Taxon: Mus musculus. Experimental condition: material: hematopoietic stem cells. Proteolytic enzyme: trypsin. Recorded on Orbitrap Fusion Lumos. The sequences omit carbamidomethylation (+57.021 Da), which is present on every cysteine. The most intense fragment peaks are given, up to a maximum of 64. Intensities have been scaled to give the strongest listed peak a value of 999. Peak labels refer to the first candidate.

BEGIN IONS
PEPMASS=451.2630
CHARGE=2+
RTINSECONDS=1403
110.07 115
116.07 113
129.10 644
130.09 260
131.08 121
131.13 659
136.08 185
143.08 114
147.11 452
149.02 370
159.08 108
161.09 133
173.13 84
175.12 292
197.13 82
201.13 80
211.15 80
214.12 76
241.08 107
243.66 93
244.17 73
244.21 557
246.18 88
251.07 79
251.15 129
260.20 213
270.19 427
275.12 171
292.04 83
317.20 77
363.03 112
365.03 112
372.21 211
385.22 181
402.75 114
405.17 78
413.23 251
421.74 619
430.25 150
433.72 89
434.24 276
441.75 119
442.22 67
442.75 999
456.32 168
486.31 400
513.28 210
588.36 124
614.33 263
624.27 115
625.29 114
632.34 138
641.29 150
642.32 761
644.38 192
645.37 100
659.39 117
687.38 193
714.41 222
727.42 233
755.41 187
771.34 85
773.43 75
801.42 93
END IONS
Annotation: 175.12 [y1], 270.19 [b2], 385.22 [y3-NH3], 442.75 [prec-NH3²⁺], 513.28 [y4-H2O], 614.33 [b5], 632.34 [y5], 727.42 [b6]
Suggested sequence: RLTENIR (low) / DRLQELK (very low)
The evidence is split between these peptides.